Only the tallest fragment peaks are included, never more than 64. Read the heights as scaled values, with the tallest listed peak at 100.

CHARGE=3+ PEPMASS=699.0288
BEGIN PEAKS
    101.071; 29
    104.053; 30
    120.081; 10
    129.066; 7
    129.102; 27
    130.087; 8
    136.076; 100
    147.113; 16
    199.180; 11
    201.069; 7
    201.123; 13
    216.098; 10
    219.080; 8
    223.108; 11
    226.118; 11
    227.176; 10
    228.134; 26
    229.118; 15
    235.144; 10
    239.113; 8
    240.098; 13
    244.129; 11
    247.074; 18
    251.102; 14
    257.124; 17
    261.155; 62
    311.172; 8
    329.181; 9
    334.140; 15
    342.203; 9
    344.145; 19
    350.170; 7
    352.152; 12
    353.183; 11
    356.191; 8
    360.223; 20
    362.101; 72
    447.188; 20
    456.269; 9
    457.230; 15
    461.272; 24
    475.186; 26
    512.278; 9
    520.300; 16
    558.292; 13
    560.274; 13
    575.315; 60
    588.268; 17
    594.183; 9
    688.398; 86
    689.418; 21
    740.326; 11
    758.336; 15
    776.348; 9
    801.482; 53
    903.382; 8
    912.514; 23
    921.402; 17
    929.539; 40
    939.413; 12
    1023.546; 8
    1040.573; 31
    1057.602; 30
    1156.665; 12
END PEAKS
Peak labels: 147.11 = y1+, 261.16 = y2+, 360.22 = y3+, 461.27 = y4+, 575.32 = y5+, 688.40 = y6+, 801.48 = y7+, 929.54 = y8+, 1057.60 = y9+, 1156.67 = y10+, 247.07 = b2+, 362.10 = b3+, 475.19 = b4+, 588.27 = b5+, 776.35 = b7+, 939.41 = b8+, 129.10 = y1-H2O+, 130.09 = y1-NH3+, 244.13 = y2-NH3+, 558.29 = y5-NH3+, 912.51 = y8-NH3+, 456.27 = y8-H2O++, 1040.57 = y9-NH3+, 520.30 = y9-H2O++, 758.34 = b7-H2O+, 921.40 = b8-H2O+, 219.08 = a2+, 447.19 = a4+, 560.27 = a5+, 199.18 = int(LL-CO), 201.12 = int(TV), 216.10 = int(NT), 223.11 = int(SY-CO), 227.18 = int(LL), 228.13 = int(VQ), 229.12 = int(DL), 251.10 = int(SY), 257.12 = int(QQ), 311.17 = int(LNT-H2O), 329.18 = int(LNT), 334.14 = int(TSY-H2O), 342.20 = int(DLL), 344.15 = int(DDL), 350.17 = int(SYV), 352.15 = int(TSY), 356.19 = int(VQQ), 457.23 = int(DDLL), 101.07 = imm(Q), 104.05 = imm(M), 136.08 = imm(Y)
Proposed peptides: {"MDDLLTSYVQQLLNTVNK": "99%"}
PTMs: none | Monoisotopic mass: 2094.0667 Da | Precursor mass error: -1.0 ppm | Backbone bonds with an ion: 15 of 17 | Taxon: Mus musculus | Measured neutral mass: 2094.065 Da | Order not fixed by the main ion series: M1-D2, T6-S7

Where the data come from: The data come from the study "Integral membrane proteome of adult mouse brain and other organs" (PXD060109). organism=Mus musculus. enzyme=trypsin.